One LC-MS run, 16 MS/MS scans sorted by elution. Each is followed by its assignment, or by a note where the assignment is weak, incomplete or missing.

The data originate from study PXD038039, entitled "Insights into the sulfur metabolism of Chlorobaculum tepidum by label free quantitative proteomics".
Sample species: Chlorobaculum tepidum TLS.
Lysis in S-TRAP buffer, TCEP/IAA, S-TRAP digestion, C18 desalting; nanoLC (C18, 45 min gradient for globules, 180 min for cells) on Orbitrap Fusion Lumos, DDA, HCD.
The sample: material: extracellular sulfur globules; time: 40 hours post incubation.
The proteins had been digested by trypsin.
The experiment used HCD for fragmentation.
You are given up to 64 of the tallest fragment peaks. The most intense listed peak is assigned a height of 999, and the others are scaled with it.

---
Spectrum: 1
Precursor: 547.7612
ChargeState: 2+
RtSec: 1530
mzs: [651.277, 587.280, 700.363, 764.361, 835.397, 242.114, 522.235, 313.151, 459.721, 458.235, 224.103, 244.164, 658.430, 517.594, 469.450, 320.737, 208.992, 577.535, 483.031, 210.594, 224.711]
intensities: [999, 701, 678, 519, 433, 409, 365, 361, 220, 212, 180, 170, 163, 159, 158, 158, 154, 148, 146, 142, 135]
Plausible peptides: {"ASTAIEEAM[Oxidation]R": "90%"}
Fragment assignments: y5 (651.277); y5-CH4SO (587.280); y6-CH4SO (700.363); y6 (764.361); y7 (835.397); b3-H2O (242.114); y4 (522.235); b4-H2O (313.151); y8-H2O++ (459.721); y4-CH4SO (458.235)

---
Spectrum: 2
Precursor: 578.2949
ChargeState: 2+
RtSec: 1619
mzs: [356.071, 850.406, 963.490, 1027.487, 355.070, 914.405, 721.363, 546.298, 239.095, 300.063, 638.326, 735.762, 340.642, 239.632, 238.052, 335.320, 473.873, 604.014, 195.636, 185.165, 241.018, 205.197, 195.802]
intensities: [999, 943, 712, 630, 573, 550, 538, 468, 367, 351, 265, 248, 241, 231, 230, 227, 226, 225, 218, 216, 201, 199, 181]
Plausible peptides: {"KLEM[Oxidation]SGVGYR": "90%"}
Fragment assignments: y8-CH4SO (850.406); y9-CH4SO (963.490); y9 (1027.487); y8 (914.405); y7-CH4SO (721.363); precursor-CH4SO++ (546.298); y6 (638.326)

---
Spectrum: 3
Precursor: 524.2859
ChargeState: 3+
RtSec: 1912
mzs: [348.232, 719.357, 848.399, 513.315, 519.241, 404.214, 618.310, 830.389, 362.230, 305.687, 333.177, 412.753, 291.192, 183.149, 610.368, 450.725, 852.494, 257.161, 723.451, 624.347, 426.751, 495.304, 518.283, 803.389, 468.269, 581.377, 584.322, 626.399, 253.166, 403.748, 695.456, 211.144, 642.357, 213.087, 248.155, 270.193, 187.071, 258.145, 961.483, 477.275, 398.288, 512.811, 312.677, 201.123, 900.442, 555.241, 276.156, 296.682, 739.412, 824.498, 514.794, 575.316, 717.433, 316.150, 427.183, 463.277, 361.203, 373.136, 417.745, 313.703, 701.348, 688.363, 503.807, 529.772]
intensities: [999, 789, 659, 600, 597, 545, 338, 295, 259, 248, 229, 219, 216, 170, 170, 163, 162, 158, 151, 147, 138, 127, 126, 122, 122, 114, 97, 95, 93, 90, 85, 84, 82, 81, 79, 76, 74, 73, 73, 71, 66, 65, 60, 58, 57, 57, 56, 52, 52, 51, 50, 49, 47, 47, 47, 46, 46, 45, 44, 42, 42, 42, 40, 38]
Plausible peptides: {"LRKDPLETVDAGEK": "99%"}
Fragment assignments: y7 (719.357); y8 (848.399); b4 (513.315); y5 (519.241); y4 (404.214); y6 (618.310); y8-H2O (830.389); b6++ (362.230); b5++ (305.687); y3 (333.177); internal PL-CO (183.149); b5 (610.368); b7 (852.494); b4++ (257.161); b6 (723.451); b7++ (426.751); b4-H2O (495.304); precursor-H2O+++ (518.283); b8-H2O++ (468.269); b10++ (584.322); b2-NH3 (253.166); a6 (695.456); internal PL (211.144); internal DP (213.087); b4-H2O++ (248.155); b2 (270.193); internal DA (187.071); y2-H2O (258.145); y9 (961.483); b8++ (477.275); b3 (398.288); internal TV (201.123); y2 (276.156); b5-H2O++ (296.682); a7 (824.498); b10-H2O++ (575.316); y3-NH3 (316.150); internal DAGE (373.136); b7-H2O++ (417.745); y7-H2O (701.348); y10++ (529.772)

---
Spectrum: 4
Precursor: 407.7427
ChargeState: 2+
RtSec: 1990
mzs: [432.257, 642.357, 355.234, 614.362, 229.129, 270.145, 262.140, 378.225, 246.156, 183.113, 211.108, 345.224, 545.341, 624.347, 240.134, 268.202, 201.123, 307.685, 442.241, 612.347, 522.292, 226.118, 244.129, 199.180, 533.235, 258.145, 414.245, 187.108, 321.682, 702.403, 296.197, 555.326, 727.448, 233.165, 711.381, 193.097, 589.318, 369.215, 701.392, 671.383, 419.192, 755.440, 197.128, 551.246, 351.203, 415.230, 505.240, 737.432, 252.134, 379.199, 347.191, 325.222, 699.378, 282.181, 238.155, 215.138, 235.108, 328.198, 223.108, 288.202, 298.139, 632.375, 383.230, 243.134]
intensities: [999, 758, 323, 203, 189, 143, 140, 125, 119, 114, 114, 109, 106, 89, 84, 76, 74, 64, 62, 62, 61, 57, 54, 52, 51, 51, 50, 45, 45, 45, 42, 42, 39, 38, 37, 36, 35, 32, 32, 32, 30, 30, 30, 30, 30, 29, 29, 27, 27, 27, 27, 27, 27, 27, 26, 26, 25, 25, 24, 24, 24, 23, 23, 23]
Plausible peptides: {"ILNADLR": "65%", "anything else": "35%"}
Fragment assignments: a2 (199.180); y6 (701.392); y6++ (351.203); y2 (288.202)

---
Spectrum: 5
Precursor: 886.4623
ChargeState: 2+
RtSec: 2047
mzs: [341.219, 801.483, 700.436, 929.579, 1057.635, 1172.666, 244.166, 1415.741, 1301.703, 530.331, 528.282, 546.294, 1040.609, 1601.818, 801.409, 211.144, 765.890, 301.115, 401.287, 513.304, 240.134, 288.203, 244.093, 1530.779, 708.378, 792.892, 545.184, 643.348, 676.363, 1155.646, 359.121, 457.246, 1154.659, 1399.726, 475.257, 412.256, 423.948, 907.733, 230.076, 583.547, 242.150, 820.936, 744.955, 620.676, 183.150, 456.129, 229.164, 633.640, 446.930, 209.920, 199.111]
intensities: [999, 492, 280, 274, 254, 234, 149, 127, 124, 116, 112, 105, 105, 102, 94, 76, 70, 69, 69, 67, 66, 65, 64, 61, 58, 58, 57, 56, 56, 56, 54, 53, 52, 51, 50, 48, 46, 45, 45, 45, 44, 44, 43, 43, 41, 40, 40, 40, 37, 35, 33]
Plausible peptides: {"AVADNEDQKTGIEIIR": "99%"}
Fragment assignments: y7 (801.483); y6 (700.436); y8 (929.579); y9 (1057.635); y10 (1172.666); y12 (1415.741); y11 (1301.703); y4 (530.331); y9-NH3 (1040.609); y14 (1601.818); y14++ (801.409); y13++ (765.890); internal ADN (301.115); y3 (401.287); y4-NH3 (513.304); y2 (288.203); internal NE (244.093); y13 (1530.779); y12++ (708.378); y14-NH3++ (792.892); y10-NH3 (1155.646); internal DNE (359.121); y10-H2O (1154.659); internal DN (230.076); b3 (242.150)

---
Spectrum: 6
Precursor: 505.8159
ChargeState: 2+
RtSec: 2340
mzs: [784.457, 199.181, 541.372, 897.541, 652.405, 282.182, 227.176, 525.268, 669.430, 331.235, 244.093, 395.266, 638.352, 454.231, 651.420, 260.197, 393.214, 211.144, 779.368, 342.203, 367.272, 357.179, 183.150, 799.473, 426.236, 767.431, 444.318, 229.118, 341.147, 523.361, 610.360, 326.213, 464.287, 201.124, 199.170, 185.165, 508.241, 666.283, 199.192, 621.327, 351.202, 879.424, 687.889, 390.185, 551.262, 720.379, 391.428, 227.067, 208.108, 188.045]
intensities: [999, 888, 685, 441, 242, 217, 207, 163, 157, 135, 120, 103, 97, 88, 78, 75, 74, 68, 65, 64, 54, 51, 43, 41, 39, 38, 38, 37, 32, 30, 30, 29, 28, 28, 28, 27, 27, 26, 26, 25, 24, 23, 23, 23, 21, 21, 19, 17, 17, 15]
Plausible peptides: {"ILDQPLALK": "99%"}
Fragment assignments: y7 (784.457); a2 (199.181); y5 (541.372); y8 (897.541); y6-NH3 (652.405); internal PLA (282.182); b2 (227.176); y6 (669.430); y3 (331.235); internal DQ (244.093); internal PLAL (395.266); internal LDQP (454.231); y2 (260.197); internal PL (211.144); b3 (342.203); internal LDQ (357.179); internal PL-CO (183.150); y7-NH3 (767.431); y4 (444.318); internal LD (229.118); internal DQP (341.147); internal LD-CO (201.124)

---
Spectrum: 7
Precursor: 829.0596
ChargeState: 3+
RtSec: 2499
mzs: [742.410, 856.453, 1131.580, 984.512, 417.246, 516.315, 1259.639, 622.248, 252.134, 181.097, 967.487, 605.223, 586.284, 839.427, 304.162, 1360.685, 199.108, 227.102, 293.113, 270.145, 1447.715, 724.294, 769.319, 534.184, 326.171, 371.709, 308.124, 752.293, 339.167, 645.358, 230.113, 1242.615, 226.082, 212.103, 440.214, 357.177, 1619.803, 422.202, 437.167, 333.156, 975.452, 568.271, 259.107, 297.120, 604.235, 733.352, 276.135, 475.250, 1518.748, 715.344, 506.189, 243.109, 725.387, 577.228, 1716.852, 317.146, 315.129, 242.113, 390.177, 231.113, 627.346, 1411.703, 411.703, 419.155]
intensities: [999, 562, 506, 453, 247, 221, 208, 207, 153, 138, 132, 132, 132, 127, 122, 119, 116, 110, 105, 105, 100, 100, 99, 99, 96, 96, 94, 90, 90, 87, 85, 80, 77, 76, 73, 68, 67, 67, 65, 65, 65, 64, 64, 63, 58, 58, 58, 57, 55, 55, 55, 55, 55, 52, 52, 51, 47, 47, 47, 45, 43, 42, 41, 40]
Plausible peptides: {"SGYENAFPTASTQFQNPEVLER": "99%"}
Fragment assignments: y6 (742.410); y7 (856.453); y9 (1131.580); y8 (984.512); y3 (417.246); y4 (516.315); y10 (1259.639); b6 (622.248); internal PTA-H2O (252.134); internal PT-H2O (181.097); y8-NH3 (967.487); b6-NH3 (605.223); internal PTASTQ (586.284); y7-NH3 (839.427); y2 (304.162); y11 (1360.685); internal PT (199.108); internal PE (227.102); internal YE (293.113); internal PTA (270.145); y12 (1447.715); b7 (769.319); b5-NH3 (534.184); internal PEV (326.171); y6++ (371.709); b3 (308.124); b7-NH3 (752.293); y5 (645.358); internal TQ (230.113); y10-NH3 (1242.615); internal NP (212.103); internal NPEV (440.214); internal PTAS (357.177); y14 (1619.803); b4 (437.167); internal NAF (333.156); internal ENA-H2O (297.120); b6-H2O (604.235); internal QF (276.135); y13 (1518.748); internal QN (243.109); y6-NH3 (725.387); y15 (1716.852); internal STQ (317.146); internal ENA (315.129); internal FQN (390.177); y5-H2O (627.346); b4-H2O (419.155)

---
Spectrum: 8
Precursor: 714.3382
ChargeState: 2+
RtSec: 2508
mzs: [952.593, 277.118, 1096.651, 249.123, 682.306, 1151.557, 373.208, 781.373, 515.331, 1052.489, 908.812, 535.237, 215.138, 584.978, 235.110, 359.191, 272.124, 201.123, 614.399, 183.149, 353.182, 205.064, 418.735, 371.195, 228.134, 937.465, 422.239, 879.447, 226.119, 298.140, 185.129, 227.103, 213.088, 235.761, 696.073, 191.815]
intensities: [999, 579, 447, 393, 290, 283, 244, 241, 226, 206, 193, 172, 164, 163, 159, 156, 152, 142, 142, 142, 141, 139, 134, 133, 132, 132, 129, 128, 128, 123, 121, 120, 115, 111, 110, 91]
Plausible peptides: {"FEVDGVVFEDGSK": "99%"}
Fragment assignments: b2 (277.118); a2 (249.123); y6 (682.306); y11 (1151.557); y7 (781.373); y10 (1052.489); y5 (535.237); internal VDG (272.124); internal VDGV (371.195); y9 (937.465)

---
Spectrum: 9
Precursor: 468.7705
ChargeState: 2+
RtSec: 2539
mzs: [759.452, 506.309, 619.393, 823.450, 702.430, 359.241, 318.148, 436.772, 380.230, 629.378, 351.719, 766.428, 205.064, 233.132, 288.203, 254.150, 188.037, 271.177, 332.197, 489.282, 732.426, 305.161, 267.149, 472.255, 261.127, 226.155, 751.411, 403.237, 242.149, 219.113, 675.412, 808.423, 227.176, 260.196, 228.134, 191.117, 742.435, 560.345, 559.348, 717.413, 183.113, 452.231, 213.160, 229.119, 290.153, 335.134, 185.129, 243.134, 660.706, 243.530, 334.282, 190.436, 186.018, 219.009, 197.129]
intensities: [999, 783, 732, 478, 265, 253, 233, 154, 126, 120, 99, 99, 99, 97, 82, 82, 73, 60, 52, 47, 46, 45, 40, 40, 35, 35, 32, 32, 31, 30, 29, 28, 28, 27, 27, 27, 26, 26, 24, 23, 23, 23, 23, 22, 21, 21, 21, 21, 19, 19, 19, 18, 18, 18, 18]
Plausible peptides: {"IGM[Oxidation]IFALR": "99%"}
Fragment assignments: y7-CH4SO (759.452); y4 (506.309); y5 (619.393); y7 (823.450); y6-CH4SO (702.430); y3 (359.241); b3 (318.148); precursor-CH4SO++ (436.772); y6 (766.428); internal GM[Oxidation] (205.064); internal M[Oxidation]I-CO (233.132); y2 (288.203); b3-CH4SO (254.150); y2-NH3 (271.177); internal IFA (332.197); y4-NH3 (489.282); internal M[Oxidation]I (261.127); internal FA (219.113); internal FA-CO (191.117); a3 (290.153); internal AL (185.129)

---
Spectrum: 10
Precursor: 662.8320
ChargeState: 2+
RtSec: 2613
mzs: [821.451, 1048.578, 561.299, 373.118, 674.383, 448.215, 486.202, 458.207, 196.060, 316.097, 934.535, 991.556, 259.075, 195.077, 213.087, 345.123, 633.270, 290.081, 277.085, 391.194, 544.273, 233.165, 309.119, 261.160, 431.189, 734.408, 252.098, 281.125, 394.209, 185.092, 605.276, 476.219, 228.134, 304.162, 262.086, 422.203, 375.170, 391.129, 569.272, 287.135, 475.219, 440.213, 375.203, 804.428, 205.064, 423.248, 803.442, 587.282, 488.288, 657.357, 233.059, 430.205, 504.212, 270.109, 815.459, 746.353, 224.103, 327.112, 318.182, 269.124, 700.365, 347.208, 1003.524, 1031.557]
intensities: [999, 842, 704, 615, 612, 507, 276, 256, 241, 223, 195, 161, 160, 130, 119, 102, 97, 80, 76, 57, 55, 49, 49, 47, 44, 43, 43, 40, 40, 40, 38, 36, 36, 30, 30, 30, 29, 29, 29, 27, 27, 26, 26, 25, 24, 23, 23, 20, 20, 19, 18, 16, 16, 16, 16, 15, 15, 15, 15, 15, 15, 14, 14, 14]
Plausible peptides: {"EM[Oxidation]GGLFILGSER": "99%"}
Fragment assignments: y7 (821.451); y10 (1048.578); y5 (561.299); b4-H2O (373.118); y6 (674.383); y4 (448.215); b5-H2O (486.202); b3-H2O (316.097); y8 (934.535); y9 (991.556); b2-H2O (259.075); b2-CH4SO (213.087); b6-H2O (633.270); b2 (277.085); y3 (391.194); y5-NH3 (544.273); internal LF-CO (233.165); internal LF (261.160); y4-NH3 (431.189); a5 (476.219); internal GGL (228.134); y2 (304.162); internal M[Oxidation]GG (262.086); internal M[Oxidation]GGL (375.170); b4 (391.129); y2-NH3 (287.135); b5-CH4SO (440.213); internal GGLF (375.203); y7-NH3 (804.428); internal M[Oxidation]G (205.064); y7-H2O (803.442); b6-CH4SO (587.282); y6-NH3 (657.357); y4-H2O (430.205); b5 (504.212); b3-CH4SO (270.109); b7-H2O (746.353); internal GLF (318.182); b7-CH4SO (700.365); y10-NH3 (1031.557)

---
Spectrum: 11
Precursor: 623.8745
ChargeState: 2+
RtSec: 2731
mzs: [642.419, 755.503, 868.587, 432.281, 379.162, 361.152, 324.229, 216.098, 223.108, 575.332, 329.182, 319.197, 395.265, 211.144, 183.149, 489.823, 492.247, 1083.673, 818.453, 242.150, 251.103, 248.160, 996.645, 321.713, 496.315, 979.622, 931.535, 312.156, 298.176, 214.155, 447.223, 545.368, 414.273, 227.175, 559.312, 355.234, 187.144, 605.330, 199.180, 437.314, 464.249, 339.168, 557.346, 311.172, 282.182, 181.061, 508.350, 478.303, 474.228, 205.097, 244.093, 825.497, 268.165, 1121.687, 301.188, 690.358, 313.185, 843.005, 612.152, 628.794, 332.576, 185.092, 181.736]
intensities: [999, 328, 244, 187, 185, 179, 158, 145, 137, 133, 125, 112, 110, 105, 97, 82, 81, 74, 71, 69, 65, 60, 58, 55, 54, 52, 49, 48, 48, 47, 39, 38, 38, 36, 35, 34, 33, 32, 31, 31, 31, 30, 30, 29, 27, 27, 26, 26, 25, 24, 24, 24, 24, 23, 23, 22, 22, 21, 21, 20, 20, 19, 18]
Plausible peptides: {"YSQLIPILATK": "99%"}
Fragment assignments: y6 (642.419); y7 (755.503); y8 (868.587); y4 (432.281); b3 (379.162); b3-H2O (361.152); internal LIP (324.229); internal SQ (216.098); a2 (223.108); internal SQL (329.182); y3 (319.197); internal PILA (395.265); internal IP (211.144); internal IP-CO (183.149); y9-H2O++ (489.823); b4 (492.247); y10 (1083.673); internal QL (242.150); b2 (251.103); y2 (248.160); y9 (996.645); y6++ (321.713); internal PILAT (496.315); y9-NH3 (979.622); internal QL-CO (214.155); y5 (545.368); y4-H2O (414.273); internal LI (227.175); internal QLI (355.234); b5 (605.330); internal LI-CO (199.180); internal LIPI (437.314); a4 (464.249); internal SQL-H2O (311.172); y3-H2O (301.188)

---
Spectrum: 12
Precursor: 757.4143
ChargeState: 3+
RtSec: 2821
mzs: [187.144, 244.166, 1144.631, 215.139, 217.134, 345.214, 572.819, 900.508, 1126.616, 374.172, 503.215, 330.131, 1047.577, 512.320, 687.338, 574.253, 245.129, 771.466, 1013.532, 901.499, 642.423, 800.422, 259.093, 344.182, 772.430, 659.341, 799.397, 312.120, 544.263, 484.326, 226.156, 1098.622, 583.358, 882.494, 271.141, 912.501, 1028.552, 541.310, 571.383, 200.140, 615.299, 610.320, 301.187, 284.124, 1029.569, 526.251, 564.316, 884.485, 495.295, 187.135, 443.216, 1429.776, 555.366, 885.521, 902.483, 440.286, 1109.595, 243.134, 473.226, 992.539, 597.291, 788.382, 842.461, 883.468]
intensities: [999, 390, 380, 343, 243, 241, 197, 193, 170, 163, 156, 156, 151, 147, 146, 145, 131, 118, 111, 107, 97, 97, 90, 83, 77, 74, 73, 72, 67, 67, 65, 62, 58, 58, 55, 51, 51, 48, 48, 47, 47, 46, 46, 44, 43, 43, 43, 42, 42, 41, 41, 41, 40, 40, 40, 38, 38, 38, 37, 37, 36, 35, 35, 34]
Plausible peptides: {"TLEEAAKVNGLPFEEALLTPK": "99%"}
Fragment assignments: a2 (187.144); y2 (244.166); y10 (1144.631); b2 (215.139); internal PF-CO (217.134); y3 (345.214); y10++ (572.819); y8 (900.508); b11 (1126.616); internal PFE (374.172); internal PFEE (503.215); internal EEA (330.131); y9 (1047.577); internal PFEEAL (687.338); internal PFEEA (574.253); internal PF (245.129); y7 (771.466); b10 (1013.532); y6 (642.423); internal EE (259.093); b3 (344.182); internal EEA-H2O (312.120); b5 (544.263); y2-H2O (226.156); a11 (1098.622); y8-H2O (882.494); internal VNG (271.141); y19++ (1028.552); y5 (571.383); internal AK (200.140); b6 (615.299); y9-H2O (1029.569); b5-H2O (526.251); internal LEEA (443.216); y4-H2O (440.286); b11-NH3 (1109.595); internal LE (243.134); b4 (473.226); b6-H2O (597.291); b8 (842.461)

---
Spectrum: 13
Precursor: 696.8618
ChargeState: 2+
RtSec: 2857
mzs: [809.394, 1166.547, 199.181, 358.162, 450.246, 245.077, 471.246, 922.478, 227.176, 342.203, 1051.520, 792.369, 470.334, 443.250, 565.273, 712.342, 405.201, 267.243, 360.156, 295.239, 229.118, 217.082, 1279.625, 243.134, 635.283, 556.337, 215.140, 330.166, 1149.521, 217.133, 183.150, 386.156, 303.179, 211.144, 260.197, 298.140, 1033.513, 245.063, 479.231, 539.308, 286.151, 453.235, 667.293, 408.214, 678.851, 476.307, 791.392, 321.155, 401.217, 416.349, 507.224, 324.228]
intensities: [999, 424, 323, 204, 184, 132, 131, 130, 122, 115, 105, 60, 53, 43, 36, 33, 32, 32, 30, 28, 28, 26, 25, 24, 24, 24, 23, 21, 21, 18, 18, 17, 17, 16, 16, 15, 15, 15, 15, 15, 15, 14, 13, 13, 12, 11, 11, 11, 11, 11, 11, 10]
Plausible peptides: {"LIDELPFDFQR": "99%"}
Fragment assignments: y6 (809.394); y9 (1166.547); a2 (199.181); internal IDE (358.162); y3 (450.246); internal DE (245.077); b4 (471.246); y7 (922.478); b2 (227.176); b3 (342.203); y8 (1051.520); y6-NH3 (792.369); a4 (443.250); y4 (565.273); y5 (712.342); y6++ (405.201); internal PFD (360.156); internal ID (229.118); internal DE-CO (217.082); y10 (1279.625); internal EL (243.134); internal PFDFQ (635.283); internal EL-CO (215.140); y9-NH3 (1149.521); internal LP-CO (183.150); y2 (303.179); internal LP (211.144); y8-H2O (1033.513); y2-NH3 (286.151); b4-H2O (453.235); y6-H2O (791.392); internal PFDF (507.224)

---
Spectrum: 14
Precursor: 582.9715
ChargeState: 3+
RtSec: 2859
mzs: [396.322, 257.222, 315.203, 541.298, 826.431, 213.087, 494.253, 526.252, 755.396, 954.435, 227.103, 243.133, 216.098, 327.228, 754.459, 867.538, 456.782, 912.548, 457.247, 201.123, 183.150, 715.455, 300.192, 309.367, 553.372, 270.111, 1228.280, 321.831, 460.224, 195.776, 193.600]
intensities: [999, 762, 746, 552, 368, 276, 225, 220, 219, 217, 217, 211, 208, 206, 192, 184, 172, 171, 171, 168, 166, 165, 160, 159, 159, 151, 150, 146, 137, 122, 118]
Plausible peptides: {"M[Oxidation]IETLFGIADVPEPAK": "90%"}
Fragment assignments: y3 (315.203); y5 (541.298); y8 (826.431); y7 (755.396); y2-NH3 (201.123)

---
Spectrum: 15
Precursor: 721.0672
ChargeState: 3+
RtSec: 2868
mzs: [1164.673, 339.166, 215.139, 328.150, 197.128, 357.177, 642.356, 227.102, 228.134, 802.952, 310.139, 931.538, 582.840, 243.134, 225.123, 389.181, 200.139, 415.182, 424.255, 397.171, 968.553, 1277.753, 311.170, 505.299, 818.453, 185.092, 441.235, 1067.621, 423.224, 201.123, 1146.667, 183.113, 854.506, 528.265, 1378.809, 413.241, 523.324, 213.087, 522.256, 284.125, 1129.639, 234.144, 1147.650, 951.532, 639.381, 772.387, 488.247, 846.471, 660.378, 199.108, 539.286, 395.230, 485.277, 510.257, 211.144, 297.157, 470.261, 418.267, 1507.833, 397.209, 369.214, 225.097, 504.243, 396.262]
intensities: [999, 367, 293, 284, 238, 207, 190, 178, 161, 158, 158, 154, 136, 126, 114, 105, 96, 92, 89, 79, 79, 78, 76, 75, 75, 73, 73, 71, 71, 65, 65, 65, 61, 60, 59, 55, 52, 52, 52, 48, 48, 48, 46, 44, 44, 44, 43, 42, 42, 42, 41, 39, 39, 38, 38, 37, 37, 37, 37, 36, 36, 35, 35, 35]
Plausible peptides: {"ELNLSPETLPVNLVHSAISK": "99%"}
Fragment assignments: y11 (1164.673); b3-H2O (339.166); a2 (215.139); internal PET (328.150); internal PV (197.128); b3 (357.177); y6 (642.356); internal PE (227.102); internal LN (228.134); y15++ (802.952); internal PET-H2O (310.139); y11++ (582.840); b2 (243.134); b2-H2O (225.123); internal LN-CO (200.139); internal SPET (415.182); internal LPVN (424.255); y9 (968.553); y12 (1277.753); internal PVN (311.170); y5 (505.299); internal SP (185.092); internal PETL (441.235); y10 (1067.621); y4-NH3++ (201.123); y11-H2O (1146.667); y8 (854.506); y13 (1378.809); internal PVNLV (523.324); y2 (234.144); y11-NH3 (1147.650); y9-NH3 (951.532); y12++ (639.381); y16++ (846.471); internal PVNLVH (660.378); internal PE-CO (199.108); b5-H2O (539.286); internal LP (211.144); b4 (470.261); y4 (418.267); y14 (1507.833); internal HS (225.097)

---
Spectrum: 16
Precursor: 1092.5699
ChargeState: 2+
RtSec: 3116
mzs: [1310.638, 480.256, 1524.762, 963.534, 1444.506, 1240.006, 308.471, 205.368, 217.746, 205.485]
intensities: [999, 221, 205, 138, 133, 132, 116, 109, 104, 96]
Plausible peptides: {"VIYNGLTIPAEVTAFDFASR": "60%", "anything else": "40%"}
Fragment assignments: y12 (1310.638); y4 (480.256); y14 (1524.762)